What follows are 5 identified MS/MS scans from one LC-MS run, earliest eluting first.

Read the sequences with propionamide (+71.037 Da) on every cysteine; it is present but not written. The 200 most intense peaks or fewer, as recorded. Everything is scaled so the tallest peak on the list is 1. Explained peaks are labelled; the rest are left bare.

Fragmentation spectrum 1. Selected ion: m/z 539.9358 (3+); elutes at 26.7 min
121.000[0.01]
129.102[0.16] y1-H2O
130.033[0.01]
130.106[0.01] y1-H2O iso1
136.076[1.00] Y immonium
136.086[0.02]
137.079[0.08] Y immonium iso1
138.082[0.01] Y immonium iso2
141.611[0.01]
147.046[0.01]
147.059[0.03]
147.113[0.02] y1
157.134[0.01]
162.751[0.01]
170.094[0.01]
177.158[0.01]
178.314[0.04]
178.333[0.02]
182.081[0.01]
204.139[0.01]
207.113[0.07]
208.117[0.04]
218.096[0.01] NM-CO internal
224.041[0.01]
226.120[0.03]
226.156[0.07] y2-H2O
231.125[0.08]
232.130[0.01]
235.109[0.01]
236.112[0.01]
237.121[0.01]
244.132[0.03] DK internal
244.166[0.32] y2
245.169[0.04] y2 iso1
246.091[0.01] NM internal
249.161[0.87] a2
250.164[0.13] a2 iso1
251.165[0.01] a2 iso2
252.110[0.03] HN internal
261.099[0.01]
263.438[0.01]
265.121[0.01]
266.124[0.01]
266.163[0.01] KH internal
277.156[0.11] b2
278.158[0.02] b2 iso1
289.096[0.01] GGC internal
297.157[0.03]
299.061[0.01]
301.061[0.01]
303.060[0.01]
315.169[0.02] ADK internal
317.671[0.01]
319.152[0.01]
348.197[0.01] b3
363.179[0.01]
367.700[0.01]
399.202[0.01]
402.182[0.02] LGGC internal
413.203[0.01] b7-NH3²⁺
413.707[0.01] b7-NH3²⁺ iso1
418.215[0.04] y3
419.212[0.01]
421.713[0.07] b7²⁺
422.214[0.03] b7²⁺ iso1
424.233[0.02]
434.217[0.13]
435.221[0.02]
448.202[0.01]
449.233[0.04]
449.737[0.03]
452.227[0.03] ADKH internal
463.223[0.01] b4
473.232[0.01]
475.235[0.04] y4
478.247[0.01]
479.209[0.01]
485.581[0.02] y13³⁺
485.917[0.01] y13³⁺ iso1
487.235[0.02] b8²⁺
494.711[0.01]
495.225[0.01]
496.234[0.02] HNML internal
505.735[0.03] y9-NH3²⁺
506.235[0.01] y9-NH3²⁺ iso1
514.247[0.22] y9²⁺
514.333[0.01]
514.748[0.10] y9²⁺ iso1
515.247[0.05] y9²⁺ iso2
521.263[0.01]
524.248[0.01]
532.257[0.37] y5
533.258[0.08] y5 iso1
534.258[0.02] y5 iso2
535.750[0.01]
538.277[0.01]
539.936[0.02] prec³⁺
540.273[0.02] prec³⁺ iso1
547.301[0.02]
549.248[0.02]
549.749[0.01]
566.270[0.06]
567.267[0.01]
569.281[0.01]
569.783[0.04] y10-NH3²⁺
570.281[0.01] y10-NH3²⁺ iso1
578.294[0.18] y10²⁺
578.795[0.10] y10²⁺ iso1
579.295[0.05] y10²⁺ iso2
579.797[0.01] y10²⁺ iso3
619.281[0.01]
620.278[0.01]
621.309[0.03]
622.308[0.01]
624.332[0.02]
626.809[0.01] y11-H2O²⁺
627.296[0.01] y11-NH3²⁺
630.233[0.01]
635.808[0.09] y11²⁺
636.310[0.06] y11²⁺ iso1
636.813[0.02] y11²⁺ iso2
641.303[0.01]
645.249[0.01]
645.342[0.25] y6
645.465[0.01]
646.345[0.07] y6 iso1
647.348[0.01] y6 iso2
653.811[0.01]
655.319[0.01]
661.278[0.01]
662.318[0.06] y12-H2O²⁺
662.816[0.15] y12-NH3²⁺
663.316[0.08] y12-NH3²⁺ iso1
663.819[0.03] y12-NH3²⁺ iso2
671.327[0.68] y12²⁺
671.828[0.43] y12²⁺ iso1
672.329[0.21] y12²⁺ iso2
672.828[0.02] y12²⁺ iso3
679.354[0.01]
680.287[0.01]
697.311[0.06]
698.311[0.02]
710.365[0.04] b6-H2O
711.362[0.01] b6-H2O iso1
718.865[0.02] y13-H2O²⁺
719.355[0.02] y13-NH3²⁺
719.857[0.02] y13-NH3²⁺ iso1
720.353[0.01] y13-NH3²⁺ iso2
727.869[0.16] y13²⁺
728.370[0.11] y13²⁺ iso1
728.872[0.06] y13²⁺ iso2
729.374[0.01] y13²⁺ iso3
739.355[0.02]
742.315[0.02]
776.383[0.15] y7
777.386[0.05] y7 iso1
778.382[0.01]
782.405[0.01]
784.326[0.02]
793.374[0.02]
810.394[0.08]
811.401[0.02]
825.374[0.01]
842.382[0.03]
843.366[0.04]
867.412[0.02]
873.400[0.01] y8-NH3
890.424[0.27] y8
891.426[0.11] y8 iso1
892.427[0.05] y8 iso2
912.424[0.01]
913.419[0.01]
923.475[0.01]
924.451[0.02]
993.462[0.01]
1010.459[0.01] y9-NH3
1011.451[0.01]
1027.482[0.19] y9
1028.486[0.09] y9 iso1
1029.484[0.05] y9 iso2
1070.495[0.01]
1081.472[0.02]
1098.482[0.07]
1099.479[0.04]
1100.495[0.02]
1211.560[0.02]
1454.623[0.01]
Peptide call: YIADKHNMLGGCPK
Confidence: 99%

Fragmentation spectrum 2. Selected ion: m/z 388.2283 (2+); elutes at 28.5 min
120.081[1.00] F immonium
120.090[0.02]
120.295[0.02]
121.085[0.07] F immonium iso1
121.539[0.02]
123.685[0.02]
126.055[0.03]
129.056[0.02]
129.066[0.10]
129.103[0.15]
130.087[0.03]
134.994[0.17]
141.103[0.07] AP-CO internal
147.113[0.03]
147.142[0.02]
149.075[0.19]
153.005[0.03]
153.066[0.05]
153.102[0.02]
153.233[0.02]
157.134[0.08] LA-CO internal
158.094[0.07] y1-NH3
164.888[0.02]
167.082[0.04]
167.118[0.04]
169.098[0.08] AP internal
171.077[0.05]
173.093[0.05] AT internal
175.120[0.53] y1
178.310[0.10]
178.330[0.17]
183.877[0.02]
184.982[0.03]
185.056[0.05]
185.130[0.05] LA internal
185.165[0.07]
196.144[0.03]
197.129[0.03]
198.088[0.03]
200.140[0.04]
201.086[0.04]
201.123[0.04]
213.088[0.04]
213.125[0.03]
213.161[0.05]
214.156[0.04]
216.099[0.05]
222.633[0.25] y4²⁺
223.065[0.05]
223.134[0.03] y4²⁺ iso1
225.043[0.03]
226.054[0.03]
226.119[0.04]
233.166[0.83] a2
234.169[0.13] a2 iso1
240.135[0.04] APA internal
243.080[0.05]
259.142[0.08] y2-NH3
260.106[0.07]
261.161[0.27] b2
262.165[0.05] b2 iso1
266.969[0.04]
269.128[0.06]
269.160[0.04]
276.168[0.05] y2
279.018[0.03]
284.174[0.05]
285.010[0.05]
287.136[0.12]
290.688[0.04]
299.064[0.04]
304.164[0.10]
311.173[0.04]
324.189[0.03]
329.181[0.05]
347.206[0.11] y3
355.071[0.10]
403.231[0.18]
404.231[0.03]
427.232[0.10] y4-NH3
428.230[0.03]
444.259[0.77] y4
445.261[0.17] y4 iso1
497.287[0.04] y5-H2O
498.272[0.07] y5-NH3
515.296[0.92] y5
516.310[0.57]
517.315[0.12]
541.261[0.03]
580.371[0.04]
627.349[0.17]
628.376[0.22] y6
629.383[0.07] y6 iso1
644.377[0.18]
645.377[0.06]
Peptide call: FLAPATR
Confidence: 99%

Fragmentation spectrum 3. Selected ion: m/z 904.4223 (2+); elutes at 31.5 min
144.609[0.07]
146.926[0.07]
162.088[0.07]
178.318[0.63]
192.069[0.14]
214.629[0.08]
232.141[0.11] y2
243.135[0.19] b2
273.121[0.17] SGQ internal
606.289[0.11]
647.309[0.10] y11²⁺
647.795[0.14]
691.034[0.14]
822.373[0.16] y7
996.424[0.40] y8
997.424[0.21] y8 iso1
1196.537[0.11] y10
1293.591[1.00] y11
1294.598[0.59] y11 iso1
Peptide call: IESGQPTVCSETCVGR
Confidence: 90%

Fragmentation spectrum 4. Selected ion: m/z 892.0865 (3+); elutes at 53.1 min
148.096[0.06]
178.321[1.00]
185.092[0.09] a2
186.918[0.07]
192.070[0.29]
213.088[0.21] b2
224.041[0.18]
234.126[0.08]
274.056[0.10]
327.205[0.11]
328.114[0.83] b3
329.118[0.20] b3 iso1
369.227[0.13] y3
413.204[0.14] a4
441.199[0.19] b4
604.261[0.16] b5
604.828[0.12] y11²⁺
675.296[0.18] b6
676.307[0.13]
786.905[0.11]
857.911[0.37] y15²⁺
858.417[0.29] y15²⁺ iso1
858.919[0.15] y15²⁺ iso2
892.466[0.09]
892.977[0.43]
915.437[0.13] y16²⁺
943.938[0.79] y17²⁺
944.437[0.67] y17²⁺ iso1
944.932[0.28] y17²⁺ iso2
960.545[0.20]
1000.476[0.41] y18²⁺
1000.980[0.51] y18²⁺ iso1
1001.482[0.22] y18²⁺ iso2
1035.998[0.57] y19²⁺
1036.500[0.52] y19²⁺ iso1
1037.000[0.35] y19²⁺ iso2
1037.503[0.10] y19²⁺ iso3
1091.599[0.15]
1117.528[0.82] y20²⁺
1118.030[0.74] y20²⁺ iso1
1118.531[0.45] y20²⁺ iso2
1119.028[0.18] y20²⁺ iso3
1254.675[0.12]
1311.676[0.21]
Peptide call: DPDIYAIGDCASCPRPEGGFVPPR
Confidence: 90%

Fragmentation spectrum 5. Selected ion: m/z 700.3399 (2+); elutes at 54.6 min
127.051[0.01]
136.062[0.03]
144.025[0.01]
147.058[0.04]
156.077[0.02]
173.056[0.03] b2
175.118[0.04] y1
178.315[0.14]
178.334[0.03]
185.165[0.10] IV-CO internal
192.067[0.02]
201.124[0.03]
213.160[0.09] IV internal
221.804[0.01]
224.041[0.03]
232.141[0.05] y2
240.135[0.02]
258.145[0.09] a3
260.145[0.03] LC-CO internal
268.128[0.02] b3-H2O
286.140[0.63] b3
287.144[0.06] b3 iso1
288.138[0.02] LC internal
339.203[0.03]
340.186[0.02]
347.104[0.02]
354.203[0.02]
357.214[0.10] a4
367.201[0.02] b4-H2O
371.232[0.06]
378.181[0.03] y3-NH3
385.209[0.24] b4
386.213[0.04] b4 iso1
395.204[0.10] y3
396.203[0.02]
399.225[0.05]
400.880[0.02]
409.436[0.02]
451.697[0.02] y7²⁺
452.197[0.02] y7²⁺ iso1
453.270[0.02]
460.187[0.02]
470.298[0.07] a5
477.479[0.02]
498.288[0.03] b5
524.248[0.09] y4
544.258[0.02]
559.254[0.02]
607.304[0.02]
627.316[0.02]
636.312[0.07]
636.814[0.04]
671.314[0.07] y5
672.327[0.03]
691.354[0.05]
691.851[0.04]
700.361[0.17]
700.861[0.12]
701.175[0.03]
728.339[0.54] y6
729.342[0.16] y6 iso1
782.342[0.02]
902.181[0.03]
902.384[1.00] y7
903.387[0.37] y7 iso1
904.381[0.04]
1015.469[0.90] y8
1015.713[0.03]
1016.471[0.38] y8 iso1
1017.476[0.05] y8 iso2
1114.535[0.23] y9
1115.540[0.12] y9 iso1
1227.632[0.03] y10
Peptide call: GDIVLCGFEYGR
Confidence: 99%

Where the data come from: Sample details: organism: Arabidopsis thaliana; material: recombinant DMC1 protein purified from Escherichia coli; treatment: in vitro ubiquitination assay. Cleaved with trypsin. The data come from Orbitrap Fusion Lumos.